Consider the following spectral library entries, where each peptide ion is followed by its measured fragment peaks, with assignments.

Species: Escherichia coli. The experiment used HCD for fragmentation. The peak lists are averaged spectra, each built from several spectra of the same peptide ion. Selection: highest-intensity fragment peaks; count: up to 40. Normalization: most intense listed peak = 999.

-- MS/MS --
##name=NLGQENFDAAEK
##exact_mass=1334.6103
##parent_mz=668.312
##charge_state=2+
#mz;height;label
101.07;56;immonium Q
110.07;73;
120.08;55;immonium F
129.10;151;y1-H2O
130.09;70;y1-NH3
136.08;54;
138.09;30;
141.10;56;
147.11;152;y1
155.12;139;
169.06;34;
175.12;91;
183.11;198;
186.09;87;internal GQ
200.14;999;a2
211.11;74;b2-NH3
226.12;40;
228.13;332;b2
240.13;28;
244.09;27;internal EN
258.14;65;y2-H2O
268.13;39;b3-NH3
276.16;63;y2
285.16;59;b3
299.17;43;internal LGQ
309.16;28;
347.19;92;y3
359.03;42;
418.23;171;y4
517.23;28;y9-H2O(2+)
533.26;117;y5
680.32;88;y6
794.37;134;y7
905.40;43;y8-H2O
923.41;158;y8
1034.45;42;y9-NH3
1051.47;41;y9
1091.46;46;y10-NH3
1108.49;376;y10
1231.56;39;
Probability correct: 0.99

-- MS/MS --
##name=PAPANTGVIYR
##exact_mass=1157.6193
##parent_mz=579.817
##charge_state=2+
#mz;height;label
101.07;375;
102.05;196;
110.07;668;
120.08;300;
129.10;989;
130.09;450;
131.08;285;
131.12;230;
136.08;466;immonium Y
141.10;862;a2
147.11;910;
157.13;406;
158.09;197;y1-NH3
159.08;282;
169.10;620;b2
175.12;855;y1
183.11;192;
185.13;186;
226.15;182;
228.13;195;
242.15;450;
244.09;191;
244.17;999;
258.14;286;internal TGV
315.20;537;
402.24;464;
458.22;487;
489.24;200;
560.28;400;
607.36;255;y5
697.34;180;
708.40;212;y6
715.35;268;
758.41;245;
786.43;240;
822.45;473;y7
887.48;270;
893.48;516;y8
990.54;471;y9
1045.54;343;
Probability correct: 0.99

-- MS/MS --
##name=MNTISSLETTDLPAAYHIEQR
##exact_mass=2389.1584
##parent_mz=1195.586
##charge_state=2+
#mz;height;label
229.15;103;
230.11;105;
244.13;113;
293.11;100;
314.17;120;
315.13;99;
331.23;147;
347.14;160;b3
428.21;343;
432.22;97;y3
438.17;139;
440.25;97;
444.32;126;
490.24;108;
558.36;145;
567.21;336;
621.28;173;
629.40;135;
638.24;327;
682.36;137;y5
752.29;327;
768.35;312;
845.43;112;y6
853.49;139;
865.37;999;
919.38;111;
936.41;221;
989.98;214;
1084.55;626;y9
1131.55;111;
1177.58;138;
1197.64;288;y10
1312.66;159;y11
1413.71;166;y12
1429.75;162;
1496.84;106;
1514.77;301;y13
1550.79;114;
1643.80;252;y14
1930.96;174;y17
Probability correct: 0.99

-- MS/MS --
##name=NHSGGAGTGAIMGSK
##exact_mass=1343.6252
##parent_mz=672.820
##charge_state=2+
#mz;height;label
110.07;471;immonium H
129.10;273;y1-H2O
130.09;121;y1-NH3
147.11;186;y1
175.12;80;
179.09;87;
190.06;53;
207.09;113;internal HS-H2O
216.13;54;y2-H2O
217.07;58;
224.11;137;a2
225.10;67;internal HS
234.14;138;y2
235.08;701;b2-NH3
252.11;999;b2
291.12;54;
291.17;262;y3
321.13;73;b3-H2O
322.11;112;b3-NH3
339.14;122;b3
422.21;313;y4
454.20;52;
535.29;101;y5
541.24;83;
606.80;67;y14-H2O(2+)
615.80;80;y14(2+)
620.79;59;
646.79;107;
654.32;51;
655.30;118;
663.35;74;y7
663.81;52;precursor-H2O(2+)
664.31;128;precursor-NH3(2+)
810.35;108;b10
821.41;104;y9
923.43;62;b11
949.47;61;y11
1006.50;240;y12
1075.52;62;y13-H2O
1093.53;377;y13
Probability correct: 0.99

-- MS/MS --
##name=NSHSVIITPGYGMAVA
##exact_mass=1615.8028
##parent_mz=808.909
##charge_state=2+
#mz;height;label
120.08;221;
129.10;326;
136.08;827;immonium Y
143.12;367;
159.08;283;
171.11;373;y2-H2O
175.12;230;
189.12;278;y2
235.11;334;
242.14;203;
260.11;209;internal GMA
286.14;205;
287.14;360;
348.19;421;
375.17;522;internal PGYG
393.18;321;
419.23;249;
426.17;286;b4
476.21;250;
499.30;280;
506.21;251;internal PGYGM
507.23;524;b5-H2O
525.24;629;b5
577.24;373;internal PGYGMA
613.81;762;b12(2+)
638.32;999;b6
676.31;252;
749.39;229;
751.41;982;b7
765.36;425;y8
770.41;252;
834.45;895;b8-H2O
852.46;996;b8
898.48;224;
1006.53;212;b10
1011.56;211;
1131.61;227;
1226.62;565;b12
1231.69;477;
1259.63;240;
Probability correct: 0.99